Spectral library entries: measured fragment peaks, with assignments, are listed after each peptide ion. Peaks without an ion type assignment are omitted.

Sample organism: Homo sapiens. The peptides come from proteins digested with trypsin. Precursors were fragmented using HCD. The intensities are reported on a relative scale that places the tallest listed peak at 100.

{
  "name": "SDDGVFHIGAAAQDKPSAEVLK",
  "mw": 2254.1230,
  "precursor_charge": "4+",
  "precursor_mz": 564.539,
  "peaks": [[101.0715, 7, "imm. Q"], [110.0717, 30, "imm. H"], [120.0811, 16, "imm. F"], [129.1025, 77, "y1-H2O"], [130.0865, 23, "y1-NH3"], [147.1129, 39, "y1"], [175.0715, 68, "a2"], [185.0558, 6, "b2-H2O"], [200.1030, 8, "internal-AQ"], [203.0664, 69, "b2"], [223.1553, 8, "internal-HI-CO"], [231.0612, 6, "internal-DD"], [244.1294, 19, "internal-DK"], [251.1505, 11, "internal-HI"], [257.1399, 7, "internal-FH-CO"], [260.1970, 23, "y2"], [272.1243, 14, "internal-DGV"], [285.1346, 27, "internal-FH"], [288.0831, 10, "internal-DDG"], [300.0830, 5, "b3-H2O"], [318.0934, 11, "b3"], [357.1038, 7, "b4-H2O"], [359.2655, 11, "y3"], [372.2184, 13, "y7²⁺"], [375.1143, 5, "b4"], [385.1721, 16, "internal-PSAE"], [398.2191, 10, "internal-FHI"], [436.2658, 8, "y8²⁺"], [441.2246, 8, "internal-GVFH"], [484.2406, 17, "internal-PSAEV"], [545.6336, 20, "y16³⁺"], [549.3005, 5, "y10-NH3²⁺"], [559.3450, 6, "y5"], [593.3262, 7, "y11²⁺"], [594.6569, 16, "y17³⁺"], [597.3205, 12, "internal-PSAEVL"], [646.3785, 8, "y6"], [646.6857, 17, "y19³⁺"], [664.3663, 6, "y13²⁺"], [685.0282, 20, "y20³⁺"], [692.8743, 46, "y14²⁺"], [723.3695, 9, "y21³⁺"], [725.4210, 5, "y7-H2O"], [743.4296, 100, "y7"], [749.4168, 34, "y15²⁺"], [817.9468, 17, "y16²⁺"], [871.5228, 13, "y8"], [891.4838, 10, "y17²⁺"], [986.5517, 13, "y9"]]
}
Confidence: almost certain